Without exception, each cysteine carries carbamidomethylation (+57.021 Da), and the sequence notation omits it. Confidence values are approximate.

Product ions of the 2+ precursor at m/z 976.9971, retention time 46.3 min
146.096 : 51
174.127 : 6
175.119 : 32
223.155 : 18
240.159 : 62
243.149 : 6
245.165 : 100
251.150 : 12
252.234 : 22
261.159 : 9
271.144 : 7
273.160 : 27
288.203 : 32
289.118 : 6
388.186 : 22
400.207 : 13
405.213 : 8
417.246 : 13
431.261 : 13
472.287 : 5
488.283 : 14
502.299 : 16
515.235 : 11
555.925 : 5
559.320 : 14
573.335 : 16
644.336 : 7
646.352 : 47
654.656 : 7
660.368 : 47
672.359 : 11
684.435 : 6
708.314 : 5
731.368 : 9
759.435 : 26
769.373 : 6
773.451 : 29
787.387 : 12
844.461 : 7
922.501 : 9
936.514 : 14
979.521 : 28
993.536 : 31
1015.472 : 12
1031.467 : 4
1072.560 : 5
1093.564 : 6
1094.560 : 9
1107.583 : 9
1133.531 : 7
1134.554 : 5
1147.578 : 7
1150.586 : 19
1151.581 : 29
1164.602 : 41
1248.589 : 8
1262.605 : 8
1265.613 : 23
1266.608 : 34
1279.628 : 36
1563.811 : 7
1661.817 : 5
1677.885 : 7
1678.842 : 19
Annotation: [(175.119, "y1 +R"), (288.203, "y2 +L"), (417.246, "y3 +E"), (488.283, "y4 +A"), (559.320, "y5 +A"), (646.352, "y6 +S"), (759.435, "y7 +I"), (922.501, "y8 +Y"), (979.521, "y9 +G"), (1093.564, "y10 +N"), (1150.586, "y11 +G"), (1265.613, "y12 +D"), (1248.589, "y12-NH3"), (1266.608, "y12+i")]
Call: (+42.01)-RVFDKDGNGYISAAELR
Match probability: 0.99
Formula: C85H133N25O28 | Calculated mass: 1951.9752 Da | Error: +2.3 ppm | Intensity explained: 27% | Bond coverage: 12 of 16 | Measured neutral mass: 1951.980 Da

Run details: Sample organism: Homo sapiens. Conditions of this sample: material: protein complex of calmodulin and plectin actin-binding domain; treatment: cross-linking with DSS (disuccinimidyl suberate); method: LC-MS/MS, Q Exactive. Precursor fragmentation: HCD.